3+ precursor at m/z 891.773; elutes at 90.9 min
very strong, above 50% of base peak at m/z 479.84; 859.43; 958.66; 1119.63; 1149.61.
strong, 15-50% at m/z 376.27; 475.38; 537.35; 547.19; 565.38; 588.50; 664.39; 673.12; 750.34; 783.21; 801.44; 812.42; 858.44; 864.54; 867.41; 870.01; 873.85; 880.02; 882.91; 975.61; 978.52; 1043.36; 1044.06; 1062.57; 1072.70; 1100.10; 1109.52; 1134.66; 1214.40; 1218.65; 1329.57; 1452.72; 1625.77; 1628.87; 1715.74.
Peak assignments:
376.27,y_1
475.38,y_2
588.50,y_3
958.66,y_6
479.84,y_6^2+
1072.70,y_7
565.38,y_8^2+
673.12,y_10^2+
783.21,y_12^2+
750.34,b_5
1109.52,b_8
1329.57,b_10
801.44,b_13^2+
1715.74,b_14
858.44,b_14^2+
1043.36,b_17^2+
1100.10,b_18^2+
1149.61,b_19^2+
Likeliest peptide: (tmt)-SGM(ox)NDPDFGYSQGNPC(cam)ILVK(tmt)
How sure: highly likely
Alternatives: n/a
Modifications: a TMT 6/10/11-plex tag on the N-terminus, oxidation on M3, carbamidomethylation on C16 and a TMT 6/10/11-plex tag on K20
Molecular formula: C110[13C]8H183N27[15N]2O37S2
Monoisotopic mass: 2672.2980 Da
Protein match: Sodium/potassium-transporting ATPase subunit beta-3 (ATP1B3, P54709)
Protein positions: 155-174
Species: Homo sapiens
Measured neutral mass: 2672.297 Da
Termini: one end was not made by the enzyme

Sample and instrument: Derived from Homo sapiens. Recorded for this sample: fraction: 2. The protease here was trypsin. Acquired on Orbitrap Fusion Lumos with CID. Fragment masses are of low resolution, good to about 0.5 m/z.